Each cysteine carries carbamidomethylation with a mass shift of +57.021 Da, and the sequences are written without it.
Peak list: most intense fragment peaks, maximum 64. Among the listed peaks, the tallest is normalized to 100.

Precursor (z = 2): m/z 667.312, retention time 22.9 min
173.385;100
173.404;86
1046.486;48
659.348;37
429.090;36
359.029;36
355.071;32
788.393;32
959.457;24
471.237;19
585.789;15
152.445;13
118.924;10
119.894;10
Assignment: VGMSGNEADQVAR, 90%
Formula: C52H88N18O21S
Intensity explained: 28%
Precursor neutral mass: 1332.609 Da
Order not fixed by the main ion series: V1-M3, G5-N6, A8-R13
Fragment annotation: 659.348 = y6 | 788.393 = y7 | 959.457 = y9 | 1046.486 = y10

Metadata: The sample originates from Ferrimicrobium acidiphilum DSM 19497. Sample conditions: run type: fraction series; strain: DSM 19497; material: cells; fraction: basic reverse phase fraction 03. Protease used: trypsin. Data were collected with HCD fragmentation on Orbitrap Fusion.